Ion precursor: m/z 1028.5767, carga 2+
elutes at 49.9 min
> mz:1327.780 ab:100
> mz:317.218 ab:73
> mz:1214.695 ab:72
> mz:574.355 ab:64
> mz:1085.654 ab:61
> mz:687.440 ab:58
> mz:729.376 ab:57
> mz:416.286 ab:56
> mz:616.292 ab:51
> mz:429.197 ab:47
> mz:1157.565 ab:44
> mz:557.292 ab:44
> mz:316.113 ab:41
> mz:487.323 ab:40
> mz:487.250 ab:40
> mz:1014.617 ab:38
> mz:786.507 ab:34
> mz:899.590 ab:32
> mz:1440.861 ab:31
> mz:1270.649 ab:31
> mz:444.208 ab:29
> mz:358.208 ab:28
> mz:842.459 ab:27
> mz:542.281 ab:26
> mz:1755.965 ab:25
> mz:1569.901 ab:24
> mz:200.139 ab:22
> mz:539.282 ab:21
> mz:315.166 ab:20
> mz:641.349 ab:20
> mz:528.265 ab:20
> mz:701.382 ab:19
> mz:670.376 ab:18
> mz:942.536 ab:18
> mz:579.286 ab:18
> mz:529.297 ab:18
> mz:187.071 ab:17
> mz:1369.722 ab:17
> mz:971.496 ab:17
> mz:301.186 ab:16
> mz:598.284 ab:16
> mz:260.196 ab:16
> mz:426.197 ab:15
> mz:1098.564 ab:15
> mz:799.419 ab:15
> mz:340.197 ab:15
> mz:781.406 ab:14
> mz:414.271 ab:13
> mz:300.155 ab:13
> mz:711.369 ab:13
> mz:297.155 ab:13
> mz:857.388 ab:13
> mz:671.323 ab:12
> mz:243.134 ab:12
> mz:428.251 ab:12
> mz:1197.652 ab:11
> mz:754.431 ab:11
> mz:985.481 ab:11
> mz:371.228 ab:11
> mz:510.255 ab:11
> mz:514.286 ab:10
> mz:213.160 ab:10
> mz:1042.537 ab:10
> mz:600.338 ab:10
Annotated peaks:
mz,ion
260.196,y2 +IK
317.218,y3 +G
416.286,y4 +V
487.323,y5 +A
574.355,y6 +S
687.440,y7 +L
786.507,y8 +V
899.590,y9 +I
1014.617,y10 +D
1085.654,y11 +A
1214.695,y12 +E
1327.780,y13 +L
1440.861,y14 +I
1569.901,y15 +E
1755.965,y17 +GE
942.536,y18(2+) +K
301.186,b3 +TAK
358.208,b4 +G
487.250,b5 +E
616.292,b6 +E
729.376,b7 +I
842.459,b8 +L
971.496,b9 +E
1042.537,b10 +A
1157.565,b11 +D
579.286,b11(2+)
1270.649,b12 +I
1369.722,b13 +V
340.197,b4-H2O
598.284,b6-H2O
711.369,b7-H2O
701.382,a7
187.071,int. GE
200.139,int. AK
213.160,int. IV
243.134,int. EI
297.155,int. KGE-H2O
300.155,int. ADI
315.166,int. KGE
316.113,int. GEE
371.228,int. VLSA
429.197,int. GEEI
444.208,int. KGEE
Possible peptides:
1. TAKGEEILEADIVLSAVGIK (very high)
Chemical formula: C91H158N22O31; Monoisotopic mass: 2055.1463 Da; Error: -3.6 ppm; Explained intensity: 80%; Bond coverage: 17 of 19; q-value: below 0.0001; Taxon: Flavobacterium johnsoniae

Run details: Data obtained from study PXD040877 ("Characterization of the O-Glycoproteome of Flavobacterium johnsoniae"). The sample under study is from Flavobacterium johnsoniae UW101. Experimental condition: strain: UW101; extract: SDS-PAGE gel bands, trypsin digest. Digestion was done with trypsin. Note that the instrument was Orbitrap Fusion Lumos.